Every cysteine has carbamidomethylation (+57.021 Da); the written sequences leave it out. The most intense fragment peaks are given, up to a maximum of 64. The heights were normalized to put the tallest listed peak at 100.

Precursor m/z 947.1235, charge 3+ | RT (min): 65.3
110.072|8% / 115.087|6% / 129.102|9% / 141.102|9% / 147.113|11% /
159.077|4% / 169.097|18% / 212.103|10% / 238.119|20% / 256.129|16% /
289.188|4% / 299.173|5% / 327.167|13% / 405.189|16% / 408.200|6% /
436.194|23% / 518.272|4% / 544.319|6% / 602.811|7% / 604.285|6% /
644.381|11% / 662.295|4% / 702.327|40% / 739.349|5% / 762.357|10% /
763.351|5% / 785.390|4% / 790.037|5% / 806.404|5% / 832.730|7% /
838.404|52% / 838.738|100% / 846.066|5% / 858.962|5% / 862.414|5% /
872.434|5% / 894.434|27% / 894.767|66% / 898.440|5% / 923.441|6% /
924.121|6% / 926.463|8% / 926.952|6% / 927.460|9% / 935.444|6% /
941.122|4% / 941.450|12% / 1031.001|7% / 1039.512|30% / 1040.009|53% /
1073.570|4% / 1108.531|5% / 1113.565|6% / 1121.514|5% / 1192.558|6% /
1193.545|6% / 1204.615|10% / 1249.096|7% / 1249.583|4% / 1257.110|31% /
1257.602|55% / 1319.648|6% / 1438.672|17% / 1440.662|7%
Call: ASPAPGSGHPEGPGAHLDMNSLDRAQAAK
Confidence in the match: 90%
Monoisotopic mass: 2838.3467 Da; Precursor error: +0.7 ppm; Matched intensity: 54%; Species: Homo sapiens
Ions assigned:
147.11: y1
289.19: y3
644.38: y6
1073.57: y10
1204.62: y11
602.81: y11++
1319.65: y12
785.39: y14++
926.46: y18++
1039.51: y20++
1257.11: y25++
894.43: y27+++
923.44: y28+++
159.08: b2
256.13: b3
327.17: b4
762.36: b9
129.10: y1-H2O
1031.00: y20-NH3++
238.12: b3-H2O
299.17: a4
941.12: p-H2O+++
941.45: p-NH3+++
212.10: internal GPG
436.19: internal PGSGH
110.07: immonium H
894.77: y27+++ iso1
1040.01: y20++ iso1
1257.60: y25++ iso1

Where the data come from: Species of origin: Homo sapiens. Sample details: method: Q Exactive, LC-MS/MS. enzyme=trypsin. The experiment used HCD for fragmentation.